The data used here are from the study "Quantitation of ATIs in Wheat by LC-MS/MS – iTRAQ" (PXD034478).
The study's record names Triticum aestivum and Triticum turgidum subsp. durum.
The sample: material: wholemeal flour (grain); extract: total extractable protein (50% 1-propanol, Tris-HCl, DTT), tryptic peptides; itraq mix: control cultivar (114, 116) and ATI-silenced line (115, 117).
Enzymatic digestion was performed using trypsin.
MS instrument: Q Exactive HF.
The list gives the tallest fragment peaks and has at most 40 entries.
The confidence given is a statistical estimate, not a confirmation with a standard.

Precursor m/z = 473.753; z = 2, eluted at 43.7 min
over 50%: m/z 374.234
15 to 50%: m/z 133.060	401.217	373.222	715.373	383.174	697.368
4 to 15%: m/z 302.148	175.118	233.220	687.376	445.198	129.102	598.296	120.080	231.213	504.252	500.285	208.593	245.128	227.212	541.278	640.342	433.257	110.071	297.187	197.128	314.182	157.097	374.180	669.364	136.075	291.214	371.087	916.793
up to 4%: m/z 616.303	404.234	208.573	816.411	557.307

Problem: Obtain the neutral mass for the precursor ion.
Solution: Applying (m/z − 1.00728) × 2 yields 945.491 Da.

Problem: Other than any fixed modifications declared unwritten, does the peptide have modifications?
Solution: Negative.

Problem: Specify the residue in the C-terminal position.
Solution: Glycine [G].

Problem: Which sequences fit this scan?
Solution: VPFGVGTGVGG [confident]

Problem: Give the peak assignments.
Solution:
  120.080 Imm-F
  133.060 y2
  197.128 b2
  302.148 internal-PFG
  373.222 a4
  401.217 b4
  500.285 b5
  557.307 b6
  640.342 b7-H2O
  687.376 a8
  697.368 b8-H2O
  715.373 b8